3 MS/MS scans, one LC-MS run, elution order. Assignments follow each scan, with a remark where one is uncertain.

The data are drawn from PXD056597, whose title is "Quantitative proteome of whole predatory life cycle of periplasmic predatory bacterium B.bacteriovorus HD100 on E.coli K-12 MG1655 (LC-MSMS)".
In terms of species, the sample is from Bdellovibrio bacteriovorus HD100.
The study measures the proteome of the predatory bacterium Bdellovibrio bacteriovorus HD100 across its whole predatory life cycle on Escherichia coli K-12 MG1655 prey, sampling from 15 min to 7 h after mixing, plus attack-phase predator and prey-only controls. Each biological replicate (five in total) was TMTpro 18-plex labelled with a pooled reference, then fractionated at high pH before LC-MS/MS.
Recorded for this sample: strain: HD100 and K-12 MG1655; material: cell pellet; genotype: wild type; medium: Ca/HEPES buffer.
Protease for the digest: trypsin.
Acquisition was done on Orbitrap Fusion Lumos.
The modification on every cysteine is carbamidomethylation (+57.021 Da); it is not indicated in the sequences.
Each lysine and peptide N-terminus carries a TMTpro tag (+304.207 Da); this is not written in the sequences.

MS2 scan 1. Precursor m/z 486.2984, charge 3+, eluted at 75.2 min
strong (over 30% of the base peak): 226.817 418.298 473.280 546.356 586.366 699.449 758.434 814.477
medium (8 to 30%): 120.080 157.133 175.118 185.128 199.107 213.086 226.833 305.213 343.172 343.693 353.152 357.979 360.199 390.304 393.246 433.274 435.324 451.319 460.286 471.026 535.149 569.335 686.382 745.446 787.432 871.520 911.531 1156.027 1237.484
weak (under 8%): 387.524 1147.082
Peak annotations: 175.12 y1; 360.20 y3; 473.28 y4; 586.37 y5; 699.45 y6; 814.48 y7; 911.53 y8; 418.30 b1; 546.36 b2; 758.43 b4; 871.52 b5; 343.17 y3-NH3; 569.34 y5-NH3; 390.30 a1; 213.09 internal PD; 305.21 cleaved tag
Sequences that fit:
- LQPDLILNAR	90%
- IQPDLILNAR	5%
The I/L forms fit the peaks equally well.
PTMs: only the fixed ones
Formula: C59[13C]7H114N16[15N]2O18
Calculated monoisotopic mass: 1455.8734 Da
Error: -0.0 ppm
Bonds covered: 8 of 9

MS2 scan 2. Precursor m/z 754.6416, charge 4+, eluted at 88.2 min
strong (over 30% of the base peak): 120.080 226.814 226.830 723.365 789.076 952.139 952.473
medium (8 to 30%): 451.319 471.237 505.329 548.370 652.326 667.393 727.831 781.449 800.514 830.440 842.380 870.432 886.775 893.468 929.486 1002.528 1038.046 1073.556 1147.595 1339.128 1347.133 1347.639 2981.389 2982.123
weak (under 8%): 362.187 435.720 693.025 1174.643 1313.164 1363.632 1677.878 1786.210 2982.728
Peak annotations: 893.47 y16(2+); 1002.53 y18(2+); 1038.05 y19(2+); 1073.56 y20(2+); 652.33 b3; 723.37 b4; 870.43 b5; 120.08 immonium F
Sequences that fit:
- AM[+15.9949]EAFAAFASDLDAATQQQLARGRR	90%
PTMs: oxidation on M2
Formula: C122[13C]7H208N38[15N]2O41S
Calculated monoisotopic mass: 3014.5317 Da
Error: +1.9 ppm
Bonds covered: 6 of 24

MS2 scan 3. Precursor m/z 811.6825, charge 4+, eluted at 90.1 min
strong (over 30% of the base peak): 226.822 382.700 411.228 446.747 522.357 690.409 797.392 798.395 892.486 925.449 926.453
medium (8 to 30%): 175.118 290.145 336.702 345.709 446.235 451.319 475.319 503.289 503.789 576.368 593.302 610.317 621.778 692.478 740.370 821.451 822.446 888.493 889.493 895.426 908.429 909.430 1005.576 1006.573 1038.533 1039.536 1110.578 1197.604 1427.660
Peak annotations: 451.32 y1; 522.36 y2; 888.49 y14(2+); 610.32 b3; 895.43 b6
Sequences that fit:
- ASM[+15.9949]PGMMDTILNLGLNDQTVEGLAK	60%
Looks chimeric with: GLTNMALDDSALQGFFGVDR (3+), giving 175.12 y1; 290.15 y2; 446.24 y4; 475.32 b2; 576.37 b3; 593.30 y5; 690.41 b4; 740.37 y6; 797.39 y7; 821.45 b5; 892.49 b6; 925.45 y8; 1005.58 b7; 1038.53 y9